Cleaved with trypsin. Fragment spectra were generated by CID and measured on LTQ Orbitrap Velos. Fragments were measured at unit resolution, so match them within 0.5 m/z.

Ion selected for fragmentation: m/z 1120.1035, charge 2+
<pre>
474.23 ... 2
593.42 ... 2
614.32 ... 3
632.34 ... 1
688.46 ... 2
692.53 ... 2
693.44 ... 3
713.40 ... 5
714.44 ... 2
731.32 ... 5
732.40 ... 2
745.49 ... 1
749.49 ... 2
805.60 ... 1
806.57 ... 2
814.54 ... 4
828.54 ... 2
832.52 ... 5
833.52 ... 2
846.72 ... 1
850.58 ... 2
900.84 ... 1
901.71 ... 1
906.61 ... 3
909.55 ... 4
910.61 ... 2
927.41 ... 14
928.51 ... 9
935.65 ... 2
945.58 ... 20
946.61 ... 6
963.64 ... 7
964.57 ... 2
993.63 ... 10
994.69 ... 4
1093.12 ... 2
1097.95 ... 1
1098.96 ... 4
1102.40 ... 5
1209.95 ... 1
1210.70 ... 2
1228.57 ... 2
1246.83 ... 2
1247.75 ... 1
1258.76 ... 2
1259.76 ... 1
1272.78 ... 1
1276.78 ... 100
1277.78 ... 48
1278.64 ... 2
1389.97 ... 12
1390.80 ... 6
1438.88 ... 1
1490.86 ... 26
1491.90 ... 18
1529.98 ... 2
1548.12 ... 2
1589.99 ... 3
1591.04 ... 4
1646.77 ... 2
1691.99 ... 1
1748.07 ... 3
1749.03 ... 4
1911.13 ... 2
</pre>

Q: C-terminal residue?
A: Arginine, R.

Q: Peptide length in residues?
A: Residues: 22.

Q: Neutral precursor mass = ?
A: 2238.192 Da, obtained as 2 × (m/z − 1.00728).

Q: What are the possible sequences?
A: SFSGIGTVTLPSVSTIVYTGPR, 0.99

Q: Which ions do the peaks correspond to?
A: y_5 = 593.42; y_6 = 692.53; y_8 = 906.61; y_9 = 993.63; y_12 = 1276.78; y_13 = 1389.97; y_14 = 1490.86; y_15 = 1589.99; y_17 = 1748.07; b_8 = 749.49; b_10 = 963.64; b_16 = 1548.12; b_19 = 1911.13; y_12-H2O = 1258.76; b_7-H2O = 632.34; b_8-H2O = 731.32; b_9-H2O = 832.52; b_10-H2O = 945.58; b_9-H2O M+1 = 833.52; b_10 M+1 = 964.57; y_9 M+1 = 994.69; y_12 M+1 = 1277.78; y_13 M+1 = 1390.80; y_14 M+1 = 1491.90; y_17 M+1 = 1749.03

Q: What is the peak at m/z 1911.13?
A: m/z 1911.13 represents b_19, namely the first 19 residues (SFSGIGTVTLPSVSTIVYT), charge 1+.

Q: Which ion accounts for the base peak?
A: m/z 1276.78 is y_12: the last 12 residues (PSVSTIVYTGPR), charge 1+.